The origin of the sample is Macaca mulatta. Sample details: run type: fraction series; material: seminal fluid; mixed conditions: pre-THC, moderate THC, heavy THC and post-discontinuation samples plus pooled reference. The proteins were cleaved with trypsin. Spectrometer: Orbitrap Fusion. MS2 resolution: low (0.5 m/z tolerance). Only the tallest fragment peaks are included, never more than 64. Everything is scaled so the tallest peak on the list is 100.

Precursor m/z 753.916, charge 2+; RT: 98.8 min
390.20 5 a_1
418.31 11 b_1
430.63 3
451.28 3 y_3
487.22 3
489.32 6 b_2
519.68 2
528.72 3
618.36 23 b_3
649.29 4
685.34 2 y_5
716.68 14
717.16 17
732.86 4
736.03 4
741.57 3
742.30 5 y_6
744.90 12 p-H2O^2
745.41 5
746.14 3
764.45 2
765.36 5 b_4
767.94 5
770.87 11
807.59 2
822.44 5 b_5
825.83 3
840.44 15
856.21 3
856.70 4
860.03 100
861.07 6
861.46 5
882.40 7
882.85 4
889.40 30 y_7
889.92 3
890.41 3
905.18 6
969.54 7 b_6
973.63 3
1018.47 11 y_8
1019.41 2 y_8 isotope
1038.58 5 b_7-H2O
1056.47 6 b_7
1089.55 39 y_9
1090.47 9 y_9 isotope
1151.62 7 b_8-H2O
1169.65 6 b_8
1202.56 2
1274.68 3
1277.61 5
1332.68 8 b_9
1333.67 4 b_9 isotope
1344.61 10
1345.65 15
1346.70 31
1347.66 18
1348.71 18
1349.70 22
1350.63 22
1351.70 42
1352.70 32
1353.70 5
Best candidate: [+304.2071]-LAEFGFSLYR, 0.99
Molecular formula: C66[13C]7H108N14[15N]2O18
Monoisotopic mass: 1505.8203 Da
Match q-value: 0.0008
Specificity: one end was not made by the enzyme